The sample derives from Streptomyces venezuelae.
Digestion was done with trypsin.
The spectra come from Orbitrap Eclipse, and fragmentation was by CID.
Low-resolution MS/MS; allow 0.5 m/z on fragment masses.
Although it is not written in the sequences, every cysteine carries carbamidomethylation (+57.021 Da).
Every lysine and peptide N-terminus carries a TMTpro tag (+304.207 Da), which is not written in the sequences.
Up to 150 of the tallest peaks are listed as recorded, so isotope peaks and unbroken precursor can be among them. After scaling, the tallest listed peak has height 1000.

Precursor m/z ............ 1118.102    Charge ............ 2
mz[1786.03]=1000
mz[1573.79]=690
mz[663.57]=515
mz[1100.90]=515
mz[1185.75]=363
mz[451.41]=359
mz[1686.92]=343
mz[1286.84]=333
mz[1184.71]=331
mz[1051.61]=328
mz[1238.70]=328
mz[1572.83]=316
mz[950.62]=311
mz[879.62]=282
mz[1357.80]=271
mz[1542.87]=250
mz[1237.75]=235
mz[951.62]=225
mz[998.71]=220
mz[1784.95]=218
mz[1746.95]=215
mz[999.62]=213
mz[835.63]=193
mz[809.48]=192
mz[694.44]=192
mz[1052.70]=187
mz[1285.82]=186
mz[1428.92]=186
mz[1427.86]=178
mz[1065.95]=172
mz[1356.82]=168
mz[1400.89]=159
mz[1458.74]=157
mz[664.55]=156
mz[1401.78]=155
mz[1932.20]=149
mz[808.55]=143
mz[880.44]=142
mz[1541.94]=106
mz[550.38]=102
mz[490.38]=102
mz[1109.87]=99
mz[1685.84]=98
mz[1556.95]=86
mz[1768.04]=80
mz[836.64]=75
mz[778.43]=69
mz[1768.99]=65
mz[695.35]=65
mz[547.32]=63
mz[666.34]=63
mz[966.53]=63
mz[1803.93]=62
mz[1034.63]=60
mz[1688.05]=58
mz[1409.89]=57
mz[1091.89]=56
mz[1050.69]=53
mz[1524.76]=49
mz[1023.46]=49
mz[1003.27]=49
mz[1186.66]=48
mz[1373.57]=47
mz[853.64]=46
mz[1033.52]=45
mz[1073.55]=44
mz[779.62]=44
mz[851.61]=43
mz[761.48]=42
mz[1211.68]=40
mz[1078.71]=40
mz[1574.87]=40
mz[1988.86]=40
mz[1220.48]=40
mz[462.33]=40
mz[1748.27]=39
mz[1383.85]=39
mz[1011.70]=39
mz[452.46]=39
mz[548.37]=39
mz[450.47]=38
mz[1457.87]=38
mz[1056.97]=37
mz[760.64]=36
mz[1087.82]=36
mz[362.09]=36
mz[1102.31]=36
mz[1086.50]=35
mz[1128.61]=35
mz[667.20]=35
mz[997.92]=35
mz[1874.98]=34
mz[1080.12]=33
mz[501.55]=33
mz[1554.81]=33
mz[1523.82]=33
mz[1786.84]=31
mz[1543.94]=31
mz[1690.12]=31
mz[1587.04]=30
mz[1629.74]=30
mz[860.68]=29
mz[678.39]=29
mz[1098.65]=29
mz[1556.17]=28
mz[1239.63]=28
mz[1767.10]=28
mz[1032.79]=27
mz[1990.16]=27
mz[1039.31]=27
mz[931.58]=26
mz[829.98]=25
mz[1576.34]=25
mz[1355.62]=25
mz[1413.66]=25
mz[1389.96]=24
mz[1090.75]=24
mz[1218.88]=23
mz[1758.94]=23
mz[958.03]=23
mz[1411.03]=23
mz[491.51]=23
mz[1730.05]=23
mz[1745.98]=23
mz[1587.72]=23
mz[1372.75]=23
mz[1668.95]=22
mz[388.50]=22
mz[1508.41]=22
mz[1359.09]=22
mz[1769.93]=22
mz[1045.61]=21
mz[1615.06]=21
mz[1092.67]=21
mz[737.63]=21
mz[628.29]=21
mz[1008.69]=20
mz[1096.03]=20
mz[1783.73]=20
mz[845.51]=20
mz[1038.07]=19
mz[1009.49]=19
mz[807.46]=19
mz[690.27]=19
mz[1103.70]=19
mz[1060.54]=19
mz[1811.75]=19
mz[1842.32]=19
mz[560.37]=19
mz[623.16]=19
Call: GQGFNAATGEYGDLVK (99%)
Modified residues: only the fixed ones | Formula: C87[13C]14H157N21[15N]4O31 | Calculated mass: 2234.1828 Da | Bonds covered: 13 of 15 | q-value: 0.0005 | Organism: Streptomyces venezuelae | Observed mass: 2234.189 Da
Labelled peaks:
y3: 663.57
y1: 451.41
y8: 1184.71
b8: 1051.61
b13: 1572.83
b7: 950.62
b6: 879.62
b10: 1237.75
b7 M+1: 951.62
y6: 998.71
b15: 1784.95
y5: 835.63
b4: 694.44
b8 M+1: 1052.70
y9: 1285.82
y11 M+1: 1428.92
y11: 1427.86
y10: 1356.82
b11: 1400.89
y3 M+1: 664.55
b11 M+1: 1401.78
b5: 808.55
b6 M+1: 880.44
y12: 1541.94
y2: 550.38
b2: 490.38
b14: 1685.84
b15-17: 1768.04
y5 M+1: 836.64
b15-17 M+1: 1768.99
b4 M+1: 695.35
b3: 547.32
b8-17: 1034.63
y11-18: 1409.89
a6: 851.61
a2: 462.33
y1 M+1: 452.46
b12: 1457.87
y4-18: 760.64
b13-18: 1554.81
y12-18: 1523.82
b9-18: 1090.75
y11-18 M+1: 1411.03
b2 M+1: 491.51
y14: 1745.98
a11: 1372.75
b14-17: 1668.95